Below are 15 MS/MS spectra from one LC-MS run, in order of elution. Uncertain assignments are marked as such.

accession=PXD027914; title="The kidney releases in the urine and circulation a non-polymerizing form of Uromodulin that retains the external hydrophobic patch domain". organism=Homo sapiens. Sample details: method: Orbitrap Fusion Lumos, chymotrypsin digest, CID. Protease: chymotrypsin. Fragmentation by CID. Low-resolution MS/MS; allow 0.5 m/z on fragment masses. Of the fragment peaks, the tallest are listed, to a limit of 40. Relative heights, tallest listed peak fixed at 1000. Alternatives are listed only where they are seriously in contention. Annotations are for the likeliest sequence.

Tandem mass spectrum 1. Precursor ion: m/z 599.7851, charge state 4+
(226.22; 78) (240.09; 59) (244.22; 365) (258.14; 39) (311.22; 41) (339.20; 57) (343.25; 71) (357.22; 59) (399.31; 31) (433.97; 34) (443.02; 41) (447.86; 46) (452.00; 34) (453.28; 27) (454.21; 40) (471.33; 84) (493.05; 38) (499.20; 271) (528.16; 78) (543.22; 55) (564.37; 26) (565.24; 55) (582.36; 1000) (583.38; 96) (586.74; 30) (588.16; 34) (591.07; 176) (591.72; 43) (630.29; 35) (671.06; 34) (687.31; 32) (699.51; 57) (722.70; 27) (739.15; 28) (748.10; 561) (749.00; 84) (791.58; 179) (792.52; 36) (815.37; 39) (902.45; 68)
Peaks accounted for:
mz,ion
399.31,b4
499.20,y15+++
543.22,b6
630.29,b7
671.06,y13++
687.31,b8
699.51,y14++
748.10,y15++
791.58,y16++
815.37,b9
902.45,b10
Candidate: GRQGSGSGQSPGHGQRGSGSRQSPS
Chance of being right: 0.90
Also possible: none

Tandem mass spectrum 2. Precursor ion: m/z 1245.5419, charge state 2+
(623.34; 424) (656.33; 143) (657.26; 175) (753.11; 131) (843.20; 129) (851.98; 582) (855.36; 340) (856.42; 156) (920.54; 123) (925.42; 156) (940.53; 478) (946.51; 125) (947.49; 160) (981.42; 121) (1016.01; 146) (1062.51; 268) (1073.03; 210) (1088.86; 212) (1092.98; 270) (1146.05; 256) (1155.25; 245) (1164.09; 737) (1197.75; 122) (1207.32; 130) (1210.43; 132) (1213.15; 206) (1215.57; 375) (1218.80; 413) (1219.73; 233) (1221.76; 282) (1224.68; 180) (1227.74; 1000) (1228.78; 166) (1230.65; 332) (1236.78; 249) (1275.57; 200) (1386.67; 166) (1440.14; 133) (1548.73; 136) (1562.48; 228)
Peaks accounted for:
mz,ion
851.98,y17++
855.36,b18++
925.42,y10
1062.51,y11
1155.25,b25++
1215.57,b13
1218.80,y12
1219.73,y12 iso1
1236.78,precursor-H2O++
1275.57,y13
1548.73,b16-NH3
Candidate: GQQGSGSGQ[+0.9840]SPSRGRHGSGSGHSSSY
Chance of being right: 0.35
Also possible: GQ[+0.9840]QGSGSGQSPSRGRHGSGSGHSSSY - 0.25; GQQ[+0.9840]GSGSGQSPSRGRHGSGSGHSSSY - 0.25
The doubt is over which residue is modified.

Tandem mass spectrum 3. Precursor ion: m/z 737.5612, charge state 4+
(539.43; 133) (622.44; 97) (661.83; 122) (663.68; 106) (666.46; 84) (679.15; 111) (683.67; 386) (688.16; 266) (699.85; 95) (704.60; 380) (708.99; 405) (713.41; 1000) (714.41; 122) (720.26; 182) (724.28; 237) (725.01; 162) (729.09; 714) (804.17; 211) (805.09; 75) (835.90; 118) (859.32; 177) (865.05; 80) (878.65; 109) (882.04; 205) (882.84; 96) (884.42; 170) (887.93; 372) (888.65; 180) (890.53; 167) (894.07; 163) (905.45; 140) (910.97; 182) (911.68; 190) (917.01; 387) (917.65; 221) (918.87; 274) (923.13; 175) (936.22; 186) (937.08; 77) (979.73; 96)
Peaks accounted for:
mz,ion
539.43,b12++
622.44,b14-H3PO4++
713.41,precursor-H3PO4++++
804.17,y16++
859.32,y9
936.22,y18++
979.73,y19++
Candidate: GHGQHGSGSGQSPS[+79.9663]PSRGRHGSGSGQSSSY
Chance of being right: 0.45
Also possible: GHGQHGSGSGQS[+79.9663]PSPSRGRHGSGSGQSSSY - 0.15; GHGQHGSGSGQSPSPSRGRHGSGSGQSSSY[+79.9663] - 0.05
The doubt is over which residue is modified.

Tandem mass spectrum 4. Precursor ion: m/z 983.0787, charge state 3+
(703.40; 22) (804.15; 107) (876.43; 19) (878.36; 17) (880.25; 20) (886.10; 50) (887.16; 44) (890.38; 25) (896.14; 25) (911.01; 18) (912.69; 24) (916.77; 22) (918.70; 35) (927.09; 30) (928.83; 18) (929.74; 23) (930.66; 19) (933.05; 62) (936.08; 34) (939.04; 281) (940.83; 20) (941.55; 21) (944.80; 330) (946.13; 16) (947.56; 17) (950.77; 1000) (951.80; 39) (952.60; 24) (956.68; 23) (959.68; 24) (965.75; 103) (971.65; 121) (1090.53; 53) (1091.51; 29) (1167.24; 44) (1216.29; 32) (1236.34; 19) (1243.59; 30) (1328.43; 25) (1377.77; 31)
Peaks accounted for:
mz,ion
804.15,y16++
936.08,y18++
939.04,b19-H2O++
950.77,precursor-H3PO4+++
1167.24,y25-H3PO4++
1216.29,y25++
1243.59,b14-H3PO4
Candidate: GHGQHGSGSGQSPS[+79.9663]PSRGRHGSGSGQSSSY
Chance of being right: 0.35
Also possible: GHGQHGSGSGQS[+79.9663]PSPSRGRHGSGSGQSSSY - 0.15; GHGQHGS[+79.9663]GSGQSPSPSRGRHGSGSGQSSSY - 0.10; GHGQHGSGS[+79.9663]GQSPSPSRGRHGSGSGQSSSY - 0.10
The doubt is over which residue is modified.

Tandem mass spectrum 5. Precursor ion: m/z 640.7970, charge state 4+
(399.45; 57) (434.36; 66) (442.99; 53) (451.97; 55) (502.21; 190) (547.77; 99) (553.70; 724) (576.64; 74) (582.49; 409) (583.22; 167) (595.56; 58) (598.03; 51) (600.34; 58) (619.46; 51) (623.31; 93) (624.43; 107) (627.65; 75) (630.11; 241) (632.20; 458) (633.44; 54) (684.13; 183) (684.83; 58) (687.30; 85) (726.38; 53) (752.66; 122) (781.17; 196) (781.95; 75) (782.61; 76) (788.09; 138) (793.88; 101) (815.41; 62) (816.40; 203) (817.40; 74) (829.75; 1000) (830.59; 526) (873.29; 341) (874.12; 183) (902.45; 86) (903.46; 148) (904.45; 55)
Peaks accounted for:
mz,ion
553.70,y16+++
630.11,b7
684.13,y13++
687.30,b8
752.66,y14++
781.17,y15++
793.88,b25+++
815.41,b9
829.75,y16++
873.29,y17++
902.45,b10
903.46,b20-H2O++
Candidate: GRQGSGSGQSPGHGQ[+0.9840]RGSGSRQSPSY
Chance of being right: 0.35
Also possible: GRQGSGSGQSPGHGQRGSGSRQ[+0.9840]SPSY - 0.35; GRQGSGSGQ[+0.9840]SPGHGQRGSGSRQSPSY - 0.10
The doubt is over which residue is modified.

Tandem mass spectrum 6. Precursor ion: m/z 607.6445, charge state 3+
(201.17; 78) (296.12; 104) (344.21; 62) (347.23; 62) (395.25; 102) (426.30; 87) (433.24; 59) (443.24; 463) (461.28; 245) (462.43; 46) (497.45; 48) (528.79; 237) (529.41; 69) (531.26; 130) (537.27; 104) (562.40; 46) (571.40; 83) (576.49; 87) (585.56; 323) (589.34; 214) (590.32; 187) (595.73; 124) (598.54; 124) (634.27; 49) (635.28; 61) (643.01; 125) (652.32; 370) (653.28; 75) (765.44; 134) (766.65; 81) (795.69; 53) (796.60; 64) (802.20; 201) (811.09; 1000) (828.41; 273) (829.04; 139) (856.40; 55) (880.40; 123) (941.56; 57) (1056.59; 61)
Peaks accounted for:
mz,ion
201.17,b2
344.21,a4
497.45,y8++
528.79,b10++
537.27,y4
576.49,b11-H2O++
585.56,b11++
634.27,y5-H2O
635.28,y5-NH3
643.01,b12++
652.32,y5
653.28,y5 iso1
765.44,y6
811.09,y14++
828.41,b8 or b15++
880.40,y7
941.56,b9
1056.59,b10
Candidate: TVGNNKTLLDIDNTRM[+15.9949]
Chance of being right: 0.90
Also possible: none

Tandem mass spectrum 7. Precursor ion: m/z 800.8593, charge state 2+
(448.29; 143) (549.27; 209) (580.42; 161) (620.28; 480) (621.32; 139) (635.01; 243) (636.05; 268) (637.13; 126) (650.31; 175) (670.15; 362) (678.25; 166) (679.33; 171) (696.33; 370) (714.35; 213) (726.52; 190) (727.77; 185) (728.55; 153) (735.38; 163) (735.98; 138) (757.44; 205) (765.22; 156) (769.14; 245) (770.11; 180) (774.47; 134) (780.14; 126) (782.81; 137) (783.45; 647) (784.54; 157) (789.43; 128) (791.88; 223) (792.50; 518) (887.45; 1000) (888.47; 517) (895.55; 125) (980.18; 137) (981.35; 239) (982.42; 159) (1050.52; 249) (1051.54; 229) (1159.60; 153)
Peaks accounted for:
mz,ion
549.27,y4
620.28,y5
621.32,y5 iso1
696.33,b7-H2O
714.35,b7
757.44,y14++
791.88,precursor-H2O++
887.45,y8
888.47,y8 iso1
981.35,b10
982.42,b10 iso1
1050.52,y9
Candidate: SGGTTM[+15.9949]YPGIADRMQ
Chance of being right: 0.99
Also possible: none

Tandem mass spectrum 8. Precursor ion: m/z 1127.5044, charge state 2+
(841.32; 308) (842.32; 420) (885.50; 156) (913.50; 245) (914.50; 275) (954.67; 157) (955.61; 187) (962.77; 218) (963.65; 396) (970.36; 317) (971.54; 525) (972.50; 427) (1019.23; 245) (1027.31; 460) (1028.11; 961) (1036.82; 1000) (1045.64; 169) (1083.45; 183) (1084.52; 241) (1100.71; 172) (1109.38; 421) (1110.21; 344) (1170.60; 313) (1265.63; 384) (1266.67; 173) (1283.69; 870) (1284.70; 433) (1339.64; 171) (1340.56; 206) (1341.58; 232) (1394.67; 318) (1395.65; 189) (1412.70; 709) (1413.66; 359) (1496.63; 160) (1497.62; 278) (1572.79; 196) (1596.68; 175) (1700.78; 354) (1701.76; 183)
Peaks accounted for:
mz,ion
842.32,y6
885.50,a8
913.50,b8
954.67,y15-H2O++
963.65,y15++
971.54,y7
1084.52,y8
1170.60,b10
1265.63,b11-H2O
1283.69,b11
1284.70,b11 iso1
1341.58,y10
1394.67,b12-H2O
1412.70,b12
1413.66,b12 iso1
1497.62,y11
1572.79,b13
1596.68,y12
1700.78,b14
1701.76,b14 iso1
Candidate: EAQITDVRQEIEC[+57.0215]QN[+0.9840]QEY
Chance of being right: 0.60
Also possible: EAQITDVRQEIEC[+57.0215]Q[+0.9840]NQEY - 0.20; EAQITDVRQEIEC[+57.0215]QNQ[+0.9840]EY - 0.15
The doubt is over which residue is modified.

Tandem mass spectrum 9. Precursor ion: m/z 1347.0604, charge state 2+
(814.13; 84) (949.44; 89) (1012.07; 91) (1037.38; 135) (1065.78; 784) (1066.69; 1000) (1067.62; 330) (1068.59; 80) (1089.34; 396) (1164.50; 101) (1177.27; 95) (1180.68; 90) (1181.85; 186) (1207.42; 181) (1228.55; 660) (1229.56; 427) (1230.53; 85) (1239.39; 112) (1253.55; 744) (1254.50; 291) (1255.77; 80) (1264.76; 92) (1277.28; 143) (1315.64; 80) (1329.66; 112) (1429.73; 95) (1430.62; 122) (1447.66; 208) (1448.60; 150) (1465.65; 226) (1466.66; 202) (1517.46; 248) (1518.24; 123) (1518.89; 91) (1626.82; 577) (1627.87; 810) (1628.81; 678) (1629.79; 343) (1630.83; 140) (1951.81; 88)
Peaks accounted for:
mz,ion
1089.34,y19++
1228.55,y11
1229.56,y11 iso1
1239.39,y22++
1264.76,b23++
1329.66,y12
1430.62,y13
1447.66,b13-H2O
1465.65,b13
1466.66,b13 iso1
1951.81,y17
Candidate: ESNGQPEN[+0.9840]N[+0.9840]YKTTPPM[+15.9949]LDSDGSFF
Chance of being right: 0.40
Also possible: ESN[+0.9840]GQPEN[+0.9840]NYKTTPPM[+15.9949]LDSDGSFF - 0.15; ESN[+0.9840]GQPENN[+0.9840]YKTTPPM[+15.9949]LDSDGSFF - 0.15
The doubt is over which residue is modified.

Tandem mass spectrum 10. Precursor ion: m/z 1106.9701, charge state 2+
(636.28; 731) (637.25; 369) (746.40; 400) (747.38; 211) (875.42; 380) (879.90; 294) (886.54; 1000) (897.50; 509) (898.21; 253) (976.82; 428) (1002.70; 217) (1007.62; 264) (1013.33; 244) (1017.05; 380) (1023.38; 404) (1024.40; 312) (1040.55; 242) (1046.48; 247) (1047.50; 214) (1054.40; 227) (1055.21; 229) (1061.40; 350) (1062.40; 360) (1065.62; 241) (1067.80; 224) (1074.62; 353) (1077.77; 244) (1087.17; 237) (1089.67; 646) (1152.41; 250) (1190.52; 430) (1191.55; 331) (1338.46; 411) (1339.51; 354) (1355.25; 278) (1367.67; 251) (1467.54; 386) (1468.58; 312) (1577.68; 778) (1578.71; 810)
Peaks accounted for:
mz,ion
636.28,y5
637.25,y5 iso1
746.40,b7
747.38,b7 iso1
875.42,b8
1023.38,y9
1024.40,y9 iso1
1061.40,b9
1152.41,y10
1190.52,b10
1191.55,b10 iso1
1338.46,y11
1339.51,y11 iso1
1467.54,y12
1468.58,y12 iso1
1577.68,b14
1578.71,b14 iso1
Candidate: YPSDIAVEWESN[+0.9840]GQPENNY
Chance of being right: 0.85
Also possible: none

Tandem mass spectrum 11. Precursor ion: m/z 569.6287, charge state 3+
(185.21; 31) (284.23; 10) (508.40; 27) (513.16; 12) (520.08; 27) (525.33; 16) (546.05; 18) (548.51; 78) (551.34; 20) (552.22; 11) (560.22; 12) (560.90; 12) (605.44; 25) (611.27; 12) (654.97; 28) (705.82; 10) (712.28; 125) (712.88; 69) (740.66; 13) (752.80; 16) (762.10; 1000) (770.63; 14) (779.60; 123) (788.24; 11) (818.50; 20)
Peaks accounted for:
mz,ion
185.21,b2
508.40,y13+++
520.08,b14+++
605.44,y10++
654.97,y11++
712.28,y12++
762.10,y13++
779.60,b14++
Candidate: ALVDVIEDKLKGEM[+15.9949]M
Chance of being right: 0.45
Also possible: ALVDVLEDKLKGEM[+15.9949]M - 0.45; ALVDVIEDKLKGEMM[+15.9949] - 0.05

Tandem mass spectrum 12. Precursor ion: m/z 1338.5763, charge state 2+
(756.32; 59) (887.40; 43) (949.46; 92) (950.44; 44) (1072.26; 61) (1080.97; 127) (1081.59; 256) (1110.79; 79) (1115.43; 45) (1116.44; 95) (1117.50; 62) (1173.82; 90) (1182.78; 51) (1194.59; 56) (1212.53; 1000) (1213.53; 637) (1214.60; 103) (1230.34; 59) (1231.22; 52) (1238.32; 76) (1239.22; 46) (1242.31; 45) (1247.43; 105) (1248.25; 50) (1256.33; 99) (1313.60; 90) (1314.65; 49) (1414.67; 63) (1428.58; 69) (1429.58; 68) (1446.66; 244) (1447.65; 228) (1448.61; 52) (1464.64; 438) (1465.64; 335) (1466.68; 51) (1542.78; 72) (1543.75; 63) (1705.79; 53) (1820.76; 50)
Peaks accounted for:
mz,ion
756.32,y7-H2O
887.40,y8
1080.97,y19++
1115.43,y10
1116.44,b10-H2O
1173.82,y21++
1194.59,y11-H2O
1212.53,y11
1213.53,y11 iso1
1256.33,b23++
1313.60,y12
1314.65,y12 iso1
1414.67,y13
1446.66,b13-H2O
1464.64,b13
1465.64,b13 iso1
1542.78,y14
1705.79,y15
1820.76,y16
Candidate: ESNGQPENN[+0.9840]YKTTPPMLDSDGSFF
Chance of being right: 0.40
Also possible: ESN[+0.9840]GQPENNYKTTPPMLDSDGSFF - 0.30; ESNGQPEN[+0.9840]NYKTTPPMLDSDGSFF - 0.25
The doubt is over which residue is modified.

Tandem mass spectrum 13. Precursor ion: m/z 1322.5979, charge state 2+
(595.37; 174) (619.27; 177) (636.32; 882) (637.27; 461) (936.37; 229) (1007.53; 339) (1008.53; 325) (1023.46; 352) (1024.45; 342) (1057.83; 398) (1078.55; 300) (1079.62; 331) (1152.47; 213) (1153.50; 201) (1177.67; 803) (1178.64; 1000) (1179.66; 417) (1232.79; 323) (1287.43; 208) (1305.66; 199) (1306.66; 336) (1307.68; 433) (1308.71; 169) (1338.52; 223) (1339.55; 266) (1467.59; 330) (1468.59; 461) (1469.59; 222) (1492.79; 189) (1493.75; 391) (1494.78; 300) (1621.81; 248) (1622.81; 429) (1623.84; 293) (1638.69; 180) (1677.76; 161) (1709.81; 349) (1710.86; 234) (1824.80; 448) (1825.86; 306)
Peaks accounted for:
mz,ion
595.37,b5
619.27,y5-NH3
636.32,y5
637.27,y5 iso1
936.37,y8
1007.53,b9
1023.46,y9
1078.55,b10
1152.47,y10
1177.67,b11
1306.66,b12
1338.52,y11
1467.59,y12
1492.79,b13
1621.81,b14
Candidate: VKGFYPSDIAVEWESN[+0.9840]GQPENNY
Chance of being right: 0.50
Also possible: VKGFYPSDIAVEWESNGQPEN[+0.9840]NY - 0.15; VKGFYPSDIAVEWESNGQPENN[+0.9840]Y - 0.10
The doubt is over which residue is modified.

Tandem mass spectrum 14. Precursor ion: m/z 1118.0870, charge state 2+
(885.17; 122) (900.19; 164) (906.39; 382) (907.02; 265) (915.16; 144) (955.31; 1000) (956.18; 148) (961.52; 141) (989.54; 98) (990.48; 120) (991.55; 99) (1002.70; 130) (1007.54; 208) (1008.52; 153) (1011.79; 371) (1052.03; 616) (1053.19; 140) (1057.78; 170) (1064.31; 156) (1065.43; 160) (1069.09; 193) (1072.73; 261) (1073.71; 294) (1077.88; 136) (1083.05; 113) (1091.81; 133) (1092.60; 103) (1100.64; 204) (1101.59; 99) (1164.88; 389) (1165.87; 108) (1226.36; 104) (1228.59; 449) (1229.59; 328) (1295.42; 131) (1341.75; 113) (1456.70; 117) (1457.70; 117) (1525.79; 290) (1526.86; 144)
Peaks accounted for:
mz,ion
906.39,y17++
955.31,y18++
961.52,y8
989.54,b10-H2O
990.48,b10-NH3
1007.54,b10
1008.52,b10 iso1
1011.79,y19++
1228.59,y11
1229.59,y11 iso1
1341.75,y12
1456.70,y13
1457.70,y13 iso1
Candidate: VNLPGAQVDLPGLSEQDVRDL
Chance of being right: 0.90
Also possible: none

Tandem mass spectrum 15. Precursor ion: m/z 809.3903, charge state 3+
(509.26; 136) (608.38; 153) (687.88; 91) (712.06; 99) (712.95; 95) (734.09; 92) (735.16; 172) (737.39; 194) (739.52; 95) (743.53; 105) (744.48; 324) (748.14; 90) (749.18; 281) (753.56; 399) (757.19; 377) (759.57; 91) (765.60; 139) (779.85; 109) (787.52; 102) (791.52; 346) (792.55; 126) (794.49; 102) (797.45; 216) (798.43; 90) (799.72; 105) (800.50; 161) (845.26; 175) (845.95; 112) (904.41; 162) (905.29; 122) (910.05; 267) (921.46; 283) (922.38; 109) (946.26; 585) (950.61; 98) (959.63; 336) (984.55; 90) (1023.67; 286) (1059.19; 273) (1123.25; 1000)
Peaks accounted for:
mz,ion
509.26,y4
608.38,y5
687.88,b12-H2O++
734.09,b6
737.39,y6
744.48,b13-H2O++
753.56,b13++
845.26,b15++
904.41,y8-NH3
910.05,b16++
921.46,y8
922.38,y8 iso1
950.61,b17-H2O++
959.63,b17++
1023.67,b18++
1059.19,b19++
1123.25,b20++
Candidate: SM[+15.9949]DNNRN[+0.9840]LDLDSIIAEVKAQY
Chance of being right: 0.30
Also possible: SM[+15.9949]DNN[+0.9840]RNLDLDSIIAEVKAQY - 0.30; SM[+15.9949]DN[+0.9840]NRNLDLDSIIAEVKAQY - 0.20
The doubt is over which residue is modified.